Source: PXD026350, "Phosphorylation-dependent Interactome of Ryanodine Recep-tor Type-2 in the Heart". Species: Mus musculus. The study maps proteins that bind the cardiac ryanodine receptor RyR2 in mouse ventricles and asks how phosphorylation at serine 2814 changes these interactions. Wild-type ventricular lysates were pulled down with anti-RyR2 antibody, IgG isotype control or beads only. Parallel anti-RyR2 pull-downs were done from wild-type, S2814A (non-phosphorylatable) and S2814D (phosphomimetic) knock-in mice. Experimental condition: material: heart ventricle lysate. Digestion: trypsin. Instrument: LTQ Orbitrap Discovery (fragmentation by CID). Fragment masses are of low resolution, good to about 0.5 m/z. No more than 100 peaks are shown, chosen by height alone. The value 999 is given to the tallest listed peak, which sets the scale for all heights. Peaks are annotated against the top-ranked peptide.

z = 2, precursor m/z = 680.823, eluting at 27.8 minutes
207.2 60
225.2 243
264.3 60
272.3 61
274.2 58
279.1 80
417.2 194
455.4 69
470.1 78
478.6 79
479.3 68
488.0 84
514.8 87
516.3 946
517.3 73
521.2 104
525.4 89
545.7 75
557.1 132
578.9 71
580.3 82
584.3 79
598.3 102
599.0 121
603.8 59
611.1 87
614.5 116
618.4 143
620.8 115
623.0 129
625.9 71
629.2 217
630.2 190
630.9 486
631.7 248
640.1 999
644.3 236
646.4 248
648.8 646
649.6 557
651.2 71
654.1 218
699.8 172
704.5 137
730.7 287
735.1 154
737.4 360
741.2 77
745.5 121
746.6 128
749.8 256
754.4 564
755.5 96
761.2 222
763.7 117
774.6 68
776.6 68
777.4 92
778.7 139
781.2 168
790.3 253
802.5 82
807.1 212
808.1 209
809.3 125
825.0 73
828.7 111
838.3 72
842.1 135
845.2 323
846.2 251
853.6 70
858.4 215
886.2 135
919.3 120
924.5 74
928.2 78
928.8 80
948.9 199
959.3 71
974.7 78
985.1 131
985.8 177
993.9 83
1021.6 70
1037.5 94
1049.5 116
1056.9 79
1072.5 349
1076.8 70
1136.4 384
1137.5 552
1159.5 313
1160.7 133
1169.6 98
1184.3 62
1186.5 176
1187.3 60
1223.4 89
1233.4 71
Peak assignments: b2-H2O (207.2); b2 (225.2); y2-NH3 (272.3); y4 or b5 (516.3); y9^2+ (525.4); b8 or y7 (845.2); b9 (959.3); y9 (1049.5); b10 (1072.5); y10 (1136.4); b11-NH3 (1169.6); b11 (1186.5); b11 13C (1187.3); y11 (1223.4)
Best match: HSSGM[+15.9949]TLDNINR (high)
Modified residues: oxidation on M5
Elemental formula: C53H89N19O21S
Theoretical neutral mass: 1359.6201 Da
Explained intensity: 18%
Backbone bonds with an ion: 6 of 11
Observed mass: 1359.631 Da
Order not fixed by the main ion series: G4-N9